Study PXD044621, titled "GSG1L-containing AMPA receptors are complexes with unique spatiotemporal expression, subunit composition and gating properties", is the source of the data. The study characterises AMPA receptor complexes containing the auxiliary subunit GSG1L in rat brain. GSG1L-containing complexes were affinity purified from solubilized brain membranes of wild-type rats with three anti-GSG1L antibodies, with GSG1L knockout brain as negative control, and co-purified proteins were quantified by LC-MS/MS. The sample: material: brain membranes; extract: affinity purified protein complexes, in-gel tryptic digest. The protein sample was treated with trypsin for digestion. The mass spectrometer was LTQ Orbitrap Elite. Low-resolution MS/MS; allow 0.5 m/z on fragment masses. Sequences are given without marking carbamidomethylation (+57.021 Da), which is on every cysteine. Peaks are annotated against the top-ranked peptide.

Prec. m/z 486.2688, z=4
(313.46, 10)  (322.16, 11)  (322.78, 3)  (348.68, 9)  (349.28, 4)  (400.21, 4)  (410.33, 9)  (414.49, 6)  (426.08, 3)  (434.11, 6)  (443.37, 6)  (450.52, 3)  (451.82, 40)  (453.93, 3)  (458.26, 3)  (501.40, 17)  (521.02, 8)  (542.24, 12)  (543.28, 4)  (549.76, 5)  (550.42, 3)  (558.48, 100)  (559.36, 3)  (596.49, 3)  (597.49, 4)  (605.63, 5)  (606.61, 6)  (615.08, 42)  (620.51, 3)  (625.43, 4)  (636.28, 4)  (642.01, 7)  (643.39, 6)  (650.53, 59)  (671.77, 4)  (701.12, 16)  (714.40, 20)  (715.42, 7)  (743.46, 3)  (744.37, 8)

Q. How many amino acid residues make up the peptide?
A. It has 17 residues.

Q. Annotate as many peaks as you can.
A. y8++ = 451.82 | y9++ = 501.40 | y10++ = 558.48 | y11++ = 615.08 | y11+++ = 410.33 | y12++ = 650.53 | y13++ = 701.12 | b4 = 542.24 | b5 = 643.39 | b5++ = 322.16 | b6 = 714.40 | b4 iso1 = 543.28 | b6 iso1 = 715.42

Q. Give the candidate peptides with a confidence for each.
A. {"KWQVTAINVGNINNDKK": "very high"}

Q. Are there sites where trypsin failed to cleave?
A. 2, on the C-terminal side of K1 and K16.

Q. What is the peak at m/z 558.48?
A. The peak at m/z 558.48 is assigned to y10++, which represents the last 10 residues (NVGNINNDKK), charge 2+.

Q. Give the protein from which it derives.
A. Glutamate receptor 2 (Gria2, P19491), residues 172 to 188.